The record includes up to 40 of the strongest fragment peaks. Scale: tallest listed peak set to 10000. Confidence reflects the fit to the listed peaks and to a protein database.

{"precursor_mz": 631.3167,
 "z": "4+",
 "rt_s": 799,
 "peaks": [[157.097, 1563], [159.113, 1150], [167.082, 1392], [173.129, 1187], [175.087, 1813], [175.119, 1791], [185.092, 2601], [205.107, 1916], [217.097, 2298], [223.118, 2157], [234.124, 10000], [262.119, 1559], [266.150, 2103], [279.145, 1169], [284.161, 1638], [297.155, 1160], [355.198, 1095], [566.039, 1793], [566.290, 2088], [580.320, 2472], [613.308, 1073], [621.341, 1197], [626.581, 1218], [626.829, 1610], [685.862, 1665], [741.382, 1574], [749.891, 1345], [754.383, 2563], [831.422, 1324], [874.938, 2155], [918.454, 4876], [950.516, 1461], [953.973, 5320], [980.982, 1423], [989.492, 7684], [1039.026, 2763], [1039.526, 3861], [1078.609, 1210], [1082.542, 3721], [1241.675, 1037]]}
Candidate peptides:
* NFPSVAASSYQEYKQNKGYGKR [high]
Modified residues: none | Calculated mass: 2521.2350 Da | Matched intensity: 82% | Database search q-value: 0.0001 | Neutral mass: 2521.238 Da | Stretches of unproven order: N1-F2, Q15-K17, G18-K21
Matched peaks:
175.119: y1
580.320: y5
950.516: y8
1078.609: y9
1241.675: y10
621.341: y10²⁺
685.862: y11²⁺
749.891: y12²⁺
831.422: y13²⁺
874.938: y14²⁺
918.454: y15²⁺
953.973: y16²⁺
989.492: y17²⁺
1039.026: y18²⁺
1082.542: y19²⁺
754.383: y20³⁺
566.039: y20⁴⁺
262.119: b2
741.382: y12-NH3²⁺
980.982: y17-NH3²⁺
234.124: a2
157.097: internal-PS-CO
167.082: internal-PS-H2O
185.092: internal-PS
266.150: internal-PSV-H2O
284.161: internal-PSV
355.198: internal-PSVA
566.290: y20⁴⁺ iso1
1039.526: y18²⁺ iso1

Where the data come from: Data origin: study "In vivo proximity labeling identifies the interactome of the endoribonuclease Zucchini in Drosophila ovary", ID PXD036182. Sampled organism(s): Drosophila melanogaster. Sample conditions: material: ovary; genotype: transgenic Zucchini-TurboID; treatment: bait: Zucchini-TurboID; extract: streptavidin-enriched biotinylated peptides. Digestion of the proteins employed trypsin. For these measurements the instrument was Orbitrap Eclipse and fragmentation was done by HCD.